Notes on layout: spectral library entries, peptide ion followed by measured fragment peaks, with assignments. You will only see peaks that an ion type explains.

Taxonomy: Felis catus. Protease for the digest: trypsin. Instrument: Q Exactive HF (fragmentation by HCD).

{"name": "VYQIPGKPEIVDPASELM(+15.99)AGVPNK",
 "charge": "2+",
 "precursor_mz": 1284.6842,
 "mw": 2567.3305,
 "mz": [186.124, 197.129, 212.103, 213.086, 214.155, 215.103, 227.103, 235.144, 242.150, 244.129, 256.129, 261.156, 263.139, 283.177, 292.130, 341.181, 358.209, 363.202, 391.198, 396.262, 439.259, 457.280, 476.291, 498.256, 504.283, 509.274, 514.301, 554.284, 585.341, 622.359, 1001.039, 1033.031, 1165.623, 1229.623, 1280.655, 1339.725, 1344.657, 1425.704, 1556.797, 1718.905, 1782.894, 2001.072, 2065.071],
 "intensity": [167, 57, 200, 47, 75, 41, 79, 213, 71, 48, 38, 138, 282, 917, 180, 95, 875, 47, 1000, 81, 50, 40, 40, 40, 112, 62, 69, 98, 65, 107, 72, 57, 233, 241, 50, 150, 60, 48, 37, 152, 126, 124, 88],
 "ann": ["int. GK", "int. VP", "int. PN", "int. DP", "int. QI-CO", "int. VD", "int. PE", "a2", "int. QI", "y2-NH3", "int. PAS", "y2", "b2", "int. PGK", "int. YQ", "y3-NH3", "y3", "a3", "b3", "int. IPGK", "int. PEIV", "y4", "a4", "int. PASEL", "b4", "int. PGKPE", "y5", "int. PEIVD", "y6", "int. PGKPEI", "y20-CH4SO^2+", "y20^2+", "y12-CH4SO", "y12", "y13-CH4SO", "b12", "y13", "y14-H2O", "y15", "y17-CH4SO", "y17", "y20-CH4SO", "y20"]}
ID confidence: 99%

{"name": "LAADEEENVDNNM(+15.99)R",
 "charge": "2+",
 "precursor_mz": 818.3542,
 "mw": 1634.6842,
 "mz": [157.134, 175.119, 185.129, 256.167, 258.109, 316.114, 371.194, 374.122, 436.199, 458.188, 486.242, 550.245, 601.272, 665.269, 700.339, 764.333, 814.381, 878.372, 943.428, 1007.418, 1136.450, 1201.506, 1380.519, 1387.574],
 "intensity": [669, 219, 1000, 96, 277, 117, 195, 102, 104, 64, 305, 374, 427, 487, 259, 80, 287, 236, 377, 214, 192, 105, 82, 99],
 "ann": ["a2", "y1", "b2", "b3", "int. AAD", "int. ADE", "b4", "int. DEE", "y3", "int. ENVD", "y4-CH4SO", "y4", "y5-CH4SO", "y5", "y6-CH4SO", "y6", "y7-CH4SO", "y7", "y8-CH4SO", "y8", "y9", "y10-CH4SO", "y11", "y12-CH4SO"]}
ID confidence: 99%

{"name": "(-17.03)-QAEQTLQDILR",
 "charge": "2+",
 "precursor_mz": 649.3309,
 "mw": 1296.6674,
 "mz": [101.071, 102.055, 155.081, 175.120, 183.077, 271.176, 288.202, 312.118, 401.287, 516.311, 523.211, 627.345, 644.368, 757.451, 858.503],
 "intensity": [64, 1000, 99, 296, 52, 40, 74, 72, 97, 96, 89, 69, 247, 251, 183],
 "ann": ["Imm-Q", "Imm-E", "a2", "y1", "b2", "y2-NH3", "y2", "b3", "y3", "y4", "b5-H2O", "y5-NH3", "y5", "y6", "y7"]}
ID confidence: 90%

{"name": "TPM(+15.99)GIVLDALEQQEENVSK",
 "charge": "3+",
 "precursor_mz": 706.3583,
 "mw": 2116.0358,
 "mz": [101.071, 102.055, 129.102, 130.087, 147.113, 171.114, 216.135, 234.145, 300.156, 328.187, 403.162, 415.199, 447.256, 488.254, 514.269, 516.248, 576.299, 615.318, 627.351, 816.369, 843.431, 914.464, 944.426],
 "intensity": [577, 1000, 962, 433, 617, 184, 135, 983, 196, 127, 156, 124, 195, 178, 149, 248, 210, 254, 136, 181, 431, 125, 137],
 "ann": ["Imm-Q", "Imm-E", "y1-H2O", "y1-NH3", "y1", "a2", "y2-H2O", "y2", "int. LDA", "int. VLD", "b4", "int. PM(+15.99)GI", "y4", "a5", "int. PM(+15.99)GIV", "b5", "y5", "b6", "int. PM(+15.99)GIVL", "y7-NH3", "b8", "b9", "y8-NH3"]}
ID confidence: 99%